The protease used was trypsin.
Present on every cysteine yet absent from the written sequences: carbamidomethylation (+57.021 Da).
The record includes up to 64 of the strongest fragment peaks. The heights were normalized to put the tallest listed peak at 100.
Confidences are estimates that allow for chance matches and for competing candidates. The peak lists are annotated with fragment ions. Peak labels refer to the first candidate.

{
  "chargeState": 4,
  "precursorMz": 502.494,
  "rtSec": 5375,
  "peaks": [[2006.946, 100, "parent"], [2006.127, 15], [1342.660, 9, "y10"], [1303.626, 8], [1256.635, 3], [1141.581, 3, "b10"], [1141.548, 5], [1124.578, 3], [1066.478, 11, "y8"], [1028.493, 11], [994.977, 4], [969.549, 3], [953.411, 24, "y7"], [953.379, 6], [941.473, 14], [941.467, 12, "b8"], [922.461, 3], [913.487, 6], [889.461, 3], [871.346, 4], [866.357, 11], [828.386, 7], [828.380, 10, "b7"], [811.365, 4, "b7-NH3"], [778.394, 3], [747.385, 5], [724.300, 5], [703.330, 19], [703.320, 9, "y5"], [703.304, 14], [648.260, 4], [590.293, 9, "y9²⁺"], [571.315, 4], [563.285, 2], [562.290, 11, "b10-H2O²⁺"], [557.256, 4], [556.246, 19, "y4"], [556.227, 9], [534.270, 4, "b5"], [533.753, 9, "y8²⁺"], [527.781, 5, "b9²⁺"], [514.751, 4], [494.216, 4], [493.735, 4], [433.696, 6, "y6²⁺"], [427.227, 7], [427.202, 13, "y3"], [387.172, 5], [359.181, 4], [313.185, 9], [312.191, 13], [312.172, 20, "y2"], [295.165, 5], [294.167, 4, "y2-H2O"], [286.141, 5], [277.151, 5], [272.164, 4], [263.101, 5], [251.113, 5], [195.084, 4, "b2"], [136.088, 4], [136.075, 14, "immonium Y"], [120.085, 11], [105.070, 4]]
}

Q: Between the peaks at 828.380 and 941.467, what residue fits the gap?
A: gap=113.087; residue=leucine or isoleucine (L/I); residue mass=113.084

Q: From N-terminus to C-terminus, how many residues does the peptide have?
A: Residue count: 16.

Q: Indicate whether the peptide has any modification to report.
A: Modifications to report: none.

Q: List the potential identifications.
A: GHKPNMYLISYFEDHR 99%

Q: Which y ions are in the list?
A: y2, y3, y4, y5, y6, y7, y8, y9 and y10.

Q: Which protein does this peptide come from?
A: Otoferlin (D915_003628, A0A4E0S279), residues 659 to 674.

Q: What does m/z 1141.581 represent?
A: m/z 1141.581 corresponds to b10, i.e. the first 10 residues (GHKPNMYLIS), charge 1+.